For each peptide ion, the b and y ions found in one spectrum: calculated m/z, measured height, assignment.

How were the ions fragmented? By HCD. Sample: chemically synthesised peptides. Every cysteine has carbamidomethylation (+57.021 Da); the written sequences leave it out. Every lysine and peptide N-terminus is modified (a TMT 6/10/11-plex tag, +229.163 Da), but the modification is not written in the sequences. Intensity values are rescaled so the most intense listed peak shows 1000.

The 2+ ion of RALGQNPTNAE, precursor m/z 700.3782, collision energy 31
1067.616=100 "b8+"
869.515=390 "b6+"
755.473=90 "b5+"
645.284=40 "y6+"
626.852=490 "b10++"
591.333=1000 "b9++"
570.393=90 "b3+"
534.312=350 "b8++"
531.241=270 "y5+"
483.788=140 "b7++"
435.261=240 "b6++"
386.271=60 "b1+"
333.140=70 "y3+"
219.098=50 "y2+"

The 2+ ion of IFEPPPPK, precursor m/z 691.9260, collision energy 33
1040.598=90 "y7+"
893.529=50 "y6+"
813.471=30 "b5+"
764.487=960 "y5+"
716.418=160 "b4+"
667.434=470 "y4+"
619.365=1000 "b3+"
570.381=570 "y3+"
490.323=270 "b2+"
473.328=130 "y2+"
382.747=120 "y5++"
376.276=140 "y1+"
343.254=370 "b1+"
334.221=60 "y4++"

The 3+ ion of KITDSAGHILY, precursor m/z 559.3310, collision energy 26
1131.677=20 "b7+"
691.414=150 "b9++"
634.872=1000 "b8++"
566.342=390 "b7++"
537.832=30 "b6++"
458.797=40 "b4++"
408.249=10 "y3+"
295.165=80 "y2+"
182.081=20 "y1+"

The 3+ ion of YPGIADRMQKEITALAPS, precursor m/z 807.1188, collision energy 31
1109.127=407 "b16++"
1073.608=296 "b15++"
1017.066=222 "b14++"
1014.061=111 "y17++"
981.548=74 "b13++"
846.456=74 "b6+"
801.435=111 "y8+"
787.450=74 "y12++"
393.234=222 "b1+"
274.140=148 "y3+"
203.103=1000 "y2+"

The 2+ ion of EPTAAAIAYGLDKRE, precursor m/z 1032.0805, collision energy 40
1704.948=50 "y14+"
1402.742=40 "b12+"
1180.652=70 "y8+"
1109.615=60 "y7+"
954.546=70 "b8+"
946.552=70 "y6+"
883.509=130 "b7+"
852.978=60 "y14++"
776.446=40 "y4+"
770.425=270 "b6+"
699.387=220 "b5+"
661.419=1000 "y3+"
628.350=180 "b4+"
557.313=100 "b3+"
456.266=60 "b2+"
359.213=980 "b1+"
304.162=40 "y2+"